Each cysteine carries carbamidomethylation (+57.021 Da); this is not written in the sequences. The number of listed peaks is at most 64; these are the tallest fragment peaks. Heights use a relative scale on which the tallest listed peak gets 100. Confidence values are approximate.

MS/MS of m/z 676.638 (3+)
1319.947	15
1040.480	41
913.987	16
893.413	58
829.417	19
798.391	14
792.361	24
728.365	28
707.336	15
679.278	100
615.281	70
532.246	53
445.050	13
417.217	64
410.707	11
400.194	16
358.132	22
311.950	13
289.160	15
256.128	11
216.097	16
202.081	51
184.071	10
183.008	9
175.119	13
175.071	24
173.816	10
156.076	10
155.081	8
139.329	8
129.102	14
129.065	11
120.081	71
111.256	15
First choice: SSNSPASASQAFTIM[Oxidation]DQNR
Chance of being right: 99%
Mods: oxidation on M15
Calculated monoisotopic mass: 2026.9014 Da
Share of listed intensity explained: 79%
Protein's organism: Homo sapiens
Measured neutral mass: 2026.892 Da
Order not shown by the fragments: N3-A11
Marked peaks: {"y1": 175.12, "y2": 289.16, "y3": 417.22, "y4": 532.25, "y5": 679.28, "y6": 792.36, "y7": 893.41, "y8": 1040.48, "b2": 175.07, "y3-17": 400.19, "y5-64": 615.28, "y6-64": 728.37, "y7-64": 829.42, "b4-18": 358.13, "internal SN-18": 184.07, "internal SN": 202.08, "internal SQ": 216.10, "internal SPA": 256.13, "imm F": 120.08}

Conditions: Sampled organism(s): Homo sapiens. Ion dissociation was performed by HCD.